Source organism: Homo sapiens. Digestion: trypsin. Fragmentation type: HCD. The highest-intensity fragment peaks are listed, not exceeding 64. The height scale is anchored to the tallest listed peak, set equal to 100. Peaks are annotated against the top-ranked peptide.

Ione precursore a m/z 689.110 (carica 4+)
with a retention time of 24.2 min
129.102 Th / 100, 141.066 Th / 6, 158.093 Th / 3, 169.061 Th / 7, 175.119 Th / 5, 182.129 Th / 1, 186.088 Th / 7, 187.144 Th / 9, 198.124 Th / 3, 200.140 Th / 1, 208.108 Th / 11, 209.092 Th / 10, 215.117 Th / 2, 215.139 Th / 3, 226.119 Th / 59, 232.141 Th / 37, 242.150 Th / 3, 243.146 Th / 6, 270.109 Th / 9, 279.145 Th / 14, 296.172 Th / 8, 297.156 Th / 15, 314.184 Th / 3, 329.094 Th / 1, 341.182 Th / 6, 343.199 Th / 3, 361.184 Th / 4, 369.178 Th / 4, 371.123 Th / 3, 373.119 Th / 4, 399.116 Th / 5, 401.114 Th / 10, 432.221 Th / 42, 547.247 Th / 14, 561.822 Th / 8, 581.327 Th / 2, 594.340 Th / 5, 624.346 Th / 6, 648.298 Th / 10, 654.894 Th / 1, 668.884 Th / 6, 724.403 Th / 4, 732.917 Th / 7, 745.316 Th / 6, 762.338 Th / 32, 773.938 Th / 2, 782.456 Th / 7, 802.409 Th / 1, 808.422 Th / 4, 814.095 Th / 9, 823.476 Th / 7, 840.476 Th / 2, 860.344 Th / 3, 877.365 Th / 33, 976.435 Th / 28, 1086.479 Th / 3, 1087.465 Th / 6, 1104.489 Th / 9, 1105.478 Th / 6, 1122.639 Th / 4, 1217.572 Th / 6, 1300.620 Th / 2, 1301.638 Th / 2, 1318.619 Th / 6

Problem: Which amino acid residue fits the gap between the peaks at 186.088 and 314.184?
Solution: Observed difference: 128.096. Matching residue: lysine (K). Residue mass: 128.095.

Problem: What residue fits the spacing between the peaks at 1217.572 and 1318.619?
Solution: The step is 101.047; threonine (T) has residue mass 101.048 and matches it.

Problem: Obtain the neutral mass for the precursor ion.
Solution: (m/z − 1.00728) × 4 = 2752.411 Da.

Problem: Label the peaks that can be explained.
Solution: y1 (175.12); y2 (232.14); y3 (361.18); y4 (432.22); y5 (547.25); y6 (648.30); y7 (762.34); y8 (877.37); y9 (976.44); y10 (1104.49); y11 (1217.57); y12 (1318.62); y23^3 (814.10); b2 (186.09); b3 (314.18); y2-NH3 (215.12); y7-NH3 (745.32); y8-NH3 (860.34); y10-H2O (1086.48); y10-NH3 (1087.47); y12-H2O (1300.62); b2-NH3 (169.06); b3-H2O (296.17); b3-NH3 (297.16); b5-NH3^2 (226.12); a2 (158.09); internal TI-CO (187.14); internal AK (200.14); internal TI (215.14); internal IQ (242.15); internal NK (243.15); internal PGD (270.11); internal TIQ (343.20); internal PGDV (369.18); internal PGDVVR (624.35)

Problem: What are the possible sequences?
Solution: ANKPGDVVRAKNGKTIQVDNTDAEGR
Certainty: 99%

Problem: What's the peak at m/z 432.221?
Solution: m/z 432.221 = y4; the last 4 residues (AEGR), charge 1+.

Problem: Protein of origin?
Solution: Cytosol aminopeptidase (LAP3, P28838), residues 343 to 368.

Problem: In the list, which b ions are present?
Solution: b2 and b3.